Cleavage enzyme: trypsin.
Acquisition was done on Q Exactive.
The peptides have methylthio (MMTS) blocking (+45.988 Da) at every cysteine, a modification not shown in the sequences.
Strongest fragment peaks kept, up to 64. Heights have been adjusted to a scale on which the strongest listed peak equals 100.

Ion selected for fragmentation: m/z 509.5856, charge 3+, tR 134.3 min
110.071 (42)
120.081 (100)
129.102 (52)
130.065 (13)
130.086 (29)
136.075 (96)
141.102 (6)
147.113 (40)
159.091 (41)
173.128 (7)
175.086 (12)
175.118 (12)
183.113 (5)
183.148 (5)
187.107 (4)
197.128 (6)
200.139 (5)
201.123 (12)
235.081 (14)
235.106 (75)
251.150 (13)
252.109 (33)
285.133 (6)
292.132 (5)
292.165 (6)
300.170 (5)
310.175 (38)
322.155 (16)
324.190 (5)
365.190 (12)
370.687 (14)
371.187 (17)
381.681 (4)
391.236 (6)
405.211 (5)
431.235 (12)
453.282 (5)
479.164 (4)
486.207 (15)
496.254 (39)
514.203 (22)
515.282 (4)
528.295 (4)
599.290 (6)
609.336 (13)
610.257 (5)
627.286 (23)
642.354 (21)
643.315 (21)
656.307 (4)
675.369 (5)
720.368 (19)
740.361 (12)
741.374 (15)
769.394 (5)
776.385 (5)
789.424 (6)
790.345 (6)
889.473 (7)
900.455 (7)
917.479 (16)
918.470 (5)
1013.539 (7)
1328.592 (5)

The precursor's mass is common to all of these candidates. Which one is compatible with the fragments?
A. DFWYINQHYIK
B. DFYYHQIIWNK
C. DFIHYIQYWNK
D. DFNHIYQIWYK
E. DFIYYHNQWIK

Best fit: D
Per candidate, the matched b and y ions number 1 for A, 1 for B, 1 for C, 9 for D and 1 for E.

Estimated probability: 0.99
Annotated peaks: 120.081 imm. F, 136.075 imm. Y, 235.106 a2, 129.102 y1-H2O, 110.071 imm. H, 159.091 imm. W, 147.113 y1, 496.254 y3, 310.175 y2, 252.109 int NH, 130.086 y1-NH3, 627.286 b5, 514.203 b4, 720.368 y5-NH3, 486.207 a4, 609.336 y4, 251.150 int HI, 365.190 int NHI, 900.455 y6, 1013.539 y7, 599.290 a5, 790.345 b6, 292.165 y2-H2O, 610.257 b5-NH3, 405.211 int IYQ, 300.170 int IW